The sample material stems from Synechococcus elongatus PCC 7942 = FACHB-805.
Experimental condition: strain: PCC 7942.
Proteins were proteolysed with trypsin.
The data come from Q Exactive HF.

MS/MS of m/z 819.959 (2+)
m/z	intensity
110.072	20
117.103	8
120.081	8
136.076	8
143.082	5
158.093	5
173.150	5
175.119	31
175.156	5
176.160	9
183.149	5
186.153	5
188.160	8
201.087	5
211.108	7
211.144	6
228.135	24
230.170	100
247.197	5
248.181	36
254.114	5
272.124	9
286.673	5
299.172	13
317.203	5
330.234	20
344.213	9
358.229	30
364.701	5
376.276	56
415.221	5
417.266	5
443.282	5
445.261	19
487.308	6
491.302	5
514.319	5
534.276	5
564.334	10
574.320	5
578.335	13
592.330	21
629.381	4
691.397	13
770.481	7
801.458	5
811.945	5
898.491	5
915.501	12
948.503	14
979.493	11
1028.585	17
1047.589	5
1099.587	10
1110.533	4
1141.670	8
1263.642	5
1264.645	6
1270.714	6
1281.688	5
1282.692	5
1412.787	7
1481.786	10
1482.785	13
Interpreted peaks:
- imm F, 120.08
- tag ion, 230.17
- a(1), 330.23
- b(1), 358.23
- y(1), 376.28
- a(2), 417.27
- b(2), 445.26
- y(2), 491.30
- a(3), 564.33
- b(3)-H2O, 574.32
- y(3), 578.34
- b(3), 592.33
- b(4), 691.40
- b(6), 948.50
- y(7), 1047.59
- b(9), 1263.64
- b(9) 13C, 1264.65
- y(9), 1281.69
- y(9) 13C, 1282.69
Proposed peptide: [TMT6plex]-QSFVQELSDK[TMT6plex]
Certainty: very strong, 99%
Chemical formula: C67[13C]8H121N15[15N]2O23
Bond coverage: 8 of 9
Precursor neutral mass: 1637.903 Da
Order not shown by the fragments: Q5-E6